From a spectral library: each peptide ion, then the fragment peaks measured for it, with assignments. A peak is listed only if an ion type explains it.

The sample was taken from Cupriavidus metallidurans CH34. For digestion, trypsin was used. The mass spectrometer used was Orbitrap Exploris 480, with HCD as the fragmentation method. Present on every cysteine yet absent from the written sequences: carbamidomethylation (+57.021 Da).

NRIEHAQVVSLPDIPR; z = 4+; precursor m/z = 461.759
158.093: 15 "y1-NH3";
173.128: 35 "internal SL-CO";
175.118: 132 "y1";
183.112: 19 "internal SL-H2O";
185.093: 39 "internal PD-CO";
187.108: 12 "internal VS";
200.103: 37 "internal AQ";
201.123: 20 "internal SL";
211.144: 14 "internal LP";
213.086: 144 "internal PD";
255.144: 112 "y2-NH3";
272.171: 217 "y2";
299.171: 445 "y5^2";
325.672: 144 "b5^2";
361.189: 142 "b6^2";
378.874: 27 "b10^3";
385.255: 318 "y3";
416.703: 26 "b7-NH3^2";
425.220: 999 "b7^2";
466.243: 32 "b8-NH3^2";
474.754: 401 "b8^2";
500.282: 297 "y4";
513.280: 55 "b4";
524.289: 93 "b9^2";
558.798: 266 "b10-H2O^2";
567.804: 58 "b10^2";
580.307: 22 "y5-NH3";
597.334: 411 "y5";
650.335: 69 "b5";
693.374: 27 "a6";
721.374: 139 "b6";
849.427: 56 "b7";
948.493: 21 "b8"
Confidence in the match: confident

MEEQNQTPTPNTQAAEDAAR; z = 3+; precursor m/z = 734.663
171.113: 254 "internal TP-CO";
175.119: 202 "y1";
181.098: 72 "internal TP-H2O";
184.109: 93 "internal PN-CO";
199.108: 219 "internal TP";
212.103: 428 "internal PN";
230.114: 91 "internal QT";
233.095: 236 "a2";
240.099: 100 "internal EQ-H2O";
243.109: 141 "internal QN";
246.155: 60 "y2";
258.110: 89 "internal EQ";
261.090: 302 "b2";
295.141: 94 "internal TPN-H2O";
313.150: 203 "internal TPN";
317.193: 424 "y3";
326.146: 63 "internal NQT-H2O";
344.156: 66 "internal NQT";
371.168: 82 "internal QNQ";
387.153: 72 "internal EEQ";
390.133: 150 "b3";
432.220: 197 "y4";
441.210: 104 "internal NQTP";
512.249: 72 "internal PNTQA";
518.195: 92 "b4";
561.262: 220 "y5";
563.266: 378 "y11-H2O^2";
572.272: 460 "y11^2";
614.295: 62 "y6-H2O";
632.307: 644 "y6";
703.336: 999 "y7";
713.331: 94 "y14-NH3^2";
721.851: 129 "y14^2";
743.271: 94 "b6-NH3";
760.294: 92 "b6";
813.380: 64 "y8-H2O";
814.371: 132 "y8-NH3";
831.392: 318 "y8";
843.323: 83 "b7-H2O";
844.318: 107 "b7-NH3";
861.342: 162 "b7";
932.445: 467 "y9";
1029.458: 113 "y10-NH3";
1046.484: 265 "y10";
1126.519: 175 "y11-NH3";
1143.537: 655 "y11";
1244.595: 76 "y12";
1323.636: 101 "y13-H2O";
1341.630: 166 "y13"
Confidence in the match: confident

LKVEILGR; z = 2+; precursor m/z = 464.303
102.055: 94 "imm. E";
112.086: 56 "imm. R-NH3";
158.092: 82 "y1-NH3";
175.119: 343 "y1";
225.159: 38 "b2-NH3";
232.140: 61 "y2";
242.186: 145 "b2";
328.200: 38 "y3-NH3";
341.254: 91 "b3";
342.202: 57 "internal VEI";
345.223: 73 "y3";
399.247: 45 "y7-NH3^2";
407.762: 174 "y7^2";
458.307: 135 "y4";
569.341: 80 "y5-H2O";
587.350: 408 "y5";
686.418: 999 "y6";
814.510: 58 "y7"
Confidence in the match: confident

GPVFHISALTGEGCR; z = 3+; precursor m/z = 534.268
155.081: 307 "b2";
158.093: 57 "y1-NH3";
159.076: 205 "internal SA";
169.134: 81 "internal PV-CO";
175.119: 213 "y1";
187.071: 92 "internal GE";
197.128: 51 "internal PV";
218.060: 61 "internal GC";
223.156: 106 "internal HI-CO";
226.155: 58 "a3";
251.149: 111 "internal HI";
254.149: 94 "b3";
257.139: 48 "internal FH-CO";
285.135: 175 "internal FH";
318.124: 42 "y2-NH3";
335.149: 34 "y2";
340.145: 37 "y6^2";
375.146: 90 "y3-NH3";
384.201: 141 "internal VFH";
392.171: 563 "y3";
398.219: 102 "internal FHI";
409.220: 62 "internal HISA";
481.257: 47 "internal PVFH";
485.254: 32 "internal FHIS";
503.202: 51 "y4-H2O";
510.280: 61 "a5";
521.211: 234 "y4";
538.278: 174 "b5";
561.210: 64 "y5-NH3";
578.235: 999 "y5";
623.367: 61 "a6";
651.359: 138 "b6";
661.275: 62 "y6-H2O";
662.264: 45 "y6-NH3";
679.282: 782 "y6";
720.387: 37 "b7-H2O";
738.390: 55 "b7";
781.439: 58 "a8";
791.422: 125 "b8-H2O";
809.428: 327 "b8";
845.403: 40 "y8-H2O";
863.405: 41 "y8";
922.517: 100 "b9";
932.433: 99 "y9-H2O";
933.421: 80 "y9-NH3";
950.434: 161 "y9";
1045.506: 57 "y10-H2O";
1063.524: 70 "y10"
Confidence in the match: confident